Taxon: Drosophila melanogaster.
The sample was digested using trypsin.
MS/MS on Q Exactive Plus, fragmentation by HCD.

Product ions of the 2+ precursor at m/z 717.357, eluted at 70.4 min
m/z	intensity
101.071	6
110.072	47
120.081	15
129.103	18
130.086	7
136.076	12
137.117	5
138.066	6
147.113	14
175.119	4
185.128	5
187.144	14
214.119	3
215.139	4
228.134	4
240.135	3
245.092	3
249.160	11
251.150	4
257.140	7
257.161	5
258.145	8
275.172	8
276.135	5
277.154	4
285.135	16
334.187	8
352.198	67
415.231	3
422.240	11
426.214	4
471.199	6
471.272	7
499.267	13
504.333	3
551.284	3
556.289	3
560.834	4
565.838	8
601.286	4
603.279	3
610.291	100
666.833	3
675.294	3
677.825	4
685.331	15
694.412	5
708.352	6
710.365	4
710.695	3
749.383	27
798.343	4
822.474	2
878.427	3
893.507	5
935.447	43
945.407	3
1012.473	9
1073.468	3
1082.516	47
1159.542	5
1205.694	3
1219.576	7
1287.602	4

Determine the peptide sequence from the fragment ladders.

Taking the precursor at m/z 717.357 with its charge of 2+, we get a neutral mass of 1432.699 Da.

y ladder from the C-terminus, baseline water + proton = 19.018:
y1 147.113: +128.095 = K
y2 275.172: +128.059 = Q
y3 422.240: +147.068 = F
y4 551.284: +129.044 = E
y6 749.383: +198.099 = tentatively P + T, order unknown
y7 878.427: +129.044 = E
y8 935.447: +57.020 = G
y9 1082.516: +147.069 = F
y10 1219.576: +137.060 = H
Subtract the last y ion from the whole peptide (MH+): 214.13 = tentatively L/I + T, order unknown

Reading from the N-terminal end, the b series starts at a proton (1.007):
b2 215.139: +214.132 = tentatively L/I + T, order unknown
b3 352.198: +137.059 = H
b4 499.267: +147.069 = F
b5 556.289: +57.022 = G
b6 685.331: +129.042 = E
b? 1012.473: +327.142 = tentatively C(+125.05) + V, order unknown
b? 1159.542: +147.069 = F
b? 1287.602: +128.060 = Q
MH+ minus water minus the last b ion: 128.09 = K

Result: [214.132 Da]HFGE[198.099 Da]EFQK, incomplete where a mass is shown.

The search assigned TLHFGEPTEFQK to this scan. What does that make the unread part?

TL accounts for the 214.132 gap (calc. 214.132).
PT accounts for the 198.099 gap (calc. 198.100).
Total: 1432.699 Da calculated, 1432.699 Da from the precursor.

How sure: 99%
Peaks accounted for:
  101.071 immonium Q
  110.072 immonium H
  120.081 immonium F
  129.103 y1-H2O
  130.086 y1-NH3
  147.113 y1
  187.144 a2
  215.139 b2
  251.150 int(LH)
  257.140 int(HF-CO)
  257.161 y2-H2O
  258.145 y2-NH3
  275.172 y2
  276.135 int(FQ)
  285.135 int(HF)
  334.187 b3-H2O
  352.198 b3
  422.240 y3
  471.199 int(HFGE)
  471.272 a4
  499.267 b4
  551.284 y4
  556.289 b5
  601.286 y10-H2O(2+)
  603.279 int(PTEFQ)
  610.291 y10(2+)
  666.833 y11(2+)
  685.331 b6
  708.352 prec-H2O(2+)
  749.383 y6
  878.427 y7
  935.447 y8
  1012.473 b9
  1082.516 y9
  1159.542 b10
  1219.576 y10
  1287.602 b11